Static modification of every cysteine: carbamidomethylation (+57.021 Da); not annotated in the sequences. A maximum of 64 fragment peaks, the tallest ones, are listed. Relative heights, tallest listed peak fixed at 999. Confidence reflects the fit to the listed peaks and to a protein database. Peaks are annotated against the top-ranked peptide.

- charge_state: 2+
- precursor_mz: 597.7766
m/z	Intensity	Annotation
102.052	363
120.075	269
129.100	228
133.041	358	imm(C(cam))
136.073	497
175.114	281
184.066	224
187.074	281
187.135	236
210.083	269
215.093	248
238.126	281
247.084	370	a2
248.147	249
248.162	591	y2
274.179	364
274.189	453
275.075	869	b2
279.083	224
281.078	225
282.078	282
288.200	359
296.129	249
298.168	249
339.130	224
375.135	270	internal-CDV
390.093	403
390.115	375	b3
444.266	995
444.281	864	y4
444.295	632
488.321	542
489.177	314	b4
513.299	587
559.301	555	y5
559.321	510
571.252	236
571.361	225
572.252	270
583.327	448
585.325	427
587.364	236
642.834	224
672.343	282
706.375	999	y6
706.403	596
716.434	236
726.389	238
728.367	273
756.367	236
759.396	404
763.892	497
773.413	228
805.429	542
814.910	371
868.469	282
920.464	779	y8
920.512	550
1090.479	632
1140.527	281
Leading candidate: NCDVFDPVTK
Reliability: confident
Modified residues: only the fixed ones | Molecular formula: C51H79N13O18S | Matched intensity: 27% | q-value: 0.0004 | Source protein: Influenza virus NS1A-binding protein (IVNS1ABP, Q9Y6Y0) | Protein positions: 481-490 | Order taken from the database: N1-C2, P7-V8, T9-K10

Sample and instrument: Species sampled: Homo sapiens. Tryptic digest of 4 µg cell lysate injected directly onto a 2 m, 100 µm i.d. monolithic silica C18 capillary column; 8 h gradient at 500 nL/min; TripleTOF 5600; triplicate measurements. The sample: strain: induced pluripotent stem cell line 606A1, passage 46; material: cell lysate. Cleaved with trypsin. Acquired on TripleTOF 5600.